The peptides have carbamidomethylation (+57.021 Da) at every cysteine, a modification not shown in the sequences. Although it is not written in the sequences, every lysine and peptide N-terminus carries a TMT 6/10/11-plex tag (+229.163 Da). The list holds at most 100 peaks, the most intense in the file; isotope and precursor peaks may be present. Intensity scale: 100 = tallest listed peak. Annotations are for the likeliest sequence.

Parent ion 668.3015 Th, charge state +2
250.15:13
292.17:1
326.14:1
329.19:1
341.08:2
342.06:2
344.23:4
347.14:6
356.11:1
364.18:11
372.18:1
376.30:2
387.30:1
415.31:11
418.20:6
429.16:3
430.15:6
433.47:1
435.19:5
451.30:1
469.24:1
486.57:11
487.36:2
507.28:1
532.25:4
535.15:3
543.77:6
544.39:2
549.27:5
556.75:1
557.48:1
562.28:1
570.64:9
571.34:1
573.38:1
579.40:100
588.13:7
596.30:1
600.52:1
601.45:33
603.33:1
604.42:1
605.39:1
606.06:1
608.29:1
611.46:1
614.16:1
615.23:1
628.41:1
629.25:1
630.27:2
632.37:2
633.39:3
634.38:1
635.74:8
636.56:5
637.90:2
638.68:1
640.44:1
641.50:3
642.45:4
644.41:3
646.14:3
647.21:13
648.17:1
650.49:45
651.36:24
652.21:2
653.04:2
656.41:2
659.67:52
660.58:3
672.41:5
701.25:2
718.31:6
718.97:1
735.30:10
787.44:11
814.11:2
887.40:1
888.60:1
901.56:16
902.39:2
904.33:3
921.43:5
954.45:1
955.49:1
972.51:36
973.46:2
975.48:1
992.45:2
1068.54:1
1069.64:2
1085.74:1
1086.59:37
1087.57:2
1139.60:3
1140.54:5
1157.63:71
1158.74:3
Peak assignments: 250.15 is y2 +AC; 364.18 is y3 +N; 435.19 is y4 +A; 549.27 is y5 +N; 735.30 is y7 +AD; 921.43 is y8 +W; 992.45 is y9 +A; 344.23 is b1 +N; 415.31 is b2 +A; 601.45 is b3 +W; 672.41 is b4 +A; 787.44 is b5 +D; 901.56 is b6 +N; 972.51 is b7 +A; 1086.59 is b8 +N; 1157.63 is b9 +A; 347.14 is y3-NH3; 418.20 is y4-NH3; 532.25 is y5-NH3; 647.21 is y6-NH3; 718.31 is y7-NH3; 904.33 is y8-NH3; 1139.60 is b9-H2O; 1140.54 is b9-NH3; 644.41 is a4; 659.67 is parent-H2O++; 648.17 is y6-NH3 iso1; 902.39 is b6 iso1; 973.46 is b7 iso1; 1087.57 is b8 iso1; 1158.74 is b9 iso1
Candidate: NAWADNANAC [firm, 99%]
Modifications: only the fixed ones
Monoisotopic mass: 1334.5876 Da
Share of listed intensity explained: 56%
Bond coverage: 9 of 9
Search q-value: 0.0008
Precursor neutral mass: 1334.588 Da

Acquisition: In terms of species, the sample is from Homo sapiens. Sample conditions: run type: fraction series; strain: Jurkat; material: cells; health: T-cell acute lymphoblastic leukemia cell line; time: 4 hours; tmt channels: vehicle (DMSO) x3, ALV1 1 µM, ALV2 1 µM; fraction: 24. Proteins were proteolysed with trypsin. The fragmentation method was CID, and the measurements were made on Orbitrap Fusion Lumos. Expect fragment mass errors of up to 0.5 m/z.